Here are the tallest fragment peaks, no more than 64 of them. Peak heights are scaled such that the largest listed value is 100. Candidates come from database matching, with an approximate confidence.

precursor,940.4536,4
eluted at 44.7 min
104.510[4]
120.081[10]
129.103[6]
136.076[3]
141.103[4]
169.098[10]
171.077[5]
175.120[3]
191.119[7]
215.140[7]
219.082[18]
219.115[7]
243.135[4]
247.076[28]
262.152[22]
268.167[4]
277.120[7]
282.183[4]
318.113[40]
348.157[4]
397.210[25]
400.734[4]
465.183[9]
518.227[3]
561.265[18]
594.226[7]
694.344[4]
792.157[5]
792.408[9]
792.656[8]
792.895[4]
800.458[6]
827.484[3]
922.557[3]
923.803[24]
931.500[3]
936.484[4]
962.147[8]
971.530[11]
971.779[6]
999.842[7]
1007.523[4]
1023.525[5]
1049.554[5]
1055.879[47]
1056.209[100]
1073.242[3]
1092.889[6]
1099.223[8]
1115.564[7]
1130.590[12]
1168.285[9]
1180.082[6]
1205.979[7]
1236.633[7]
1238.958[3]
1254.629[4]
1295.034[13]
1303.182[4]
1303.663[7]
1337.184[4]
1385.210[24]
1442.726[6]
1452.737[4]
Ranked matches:
1. DMAFEPALDPAELESEKDVVIAELQRGEDSPDSR: fairly high, 90%
Mods: none; Molecular formula: C159H252N42O61S; Mass error: +6.0 ppm; Share of listed intensity explained: 65%; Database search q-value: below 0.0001; From protein: Peptidase, M16 family (DVU_1430, Q72C54); Taxon: Nitratidesulfovibrio vulgaris; Order not fixed by the main ion series: D1-M2, P10-E12, S15-E16, K17-D29, S30-D32
Ion assignments: immonium F at 120.081 | y1 at 175.120 | a2 at 219.082 | b2 at 247.076 | y2 at 262.152 | PAL internal at 282.183 | b3 at 318.113 | AFE internal at 348.157 | PALD internal at 397.210 | b4 at 465.183 | y5 at 561.265 | b5 at 594.226 | y25^3 at 923.803 | y26^3 at 962.147 | y27^3 at 999.842 | y18^2 at 1007.523 | y28^3 at 1023.525 | y29^3 at 1055.879 | y29^3+i at 1056.209 | y20^2 at 1115.564 | y21^2 at 1180.082 | y22^2 at 1236.633 | y25^2 at 1385.210 | y26^2 at 1442.726

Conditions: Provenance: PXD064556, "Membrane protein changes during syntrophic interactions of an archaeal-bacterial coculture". Species in the dataset: Nitratidesulfovibrio vulgaris str. Hildenborough and Methanococcus maripaludis S2. Recorded for this sample: material: whole cells; medium: CCMA medium, anaerobic, 37 °C; time: stationary phase. The digesting enzyme was trypsin. The fragmentation method was HCD, and the measurements were made on Orbitrap Exploris 480.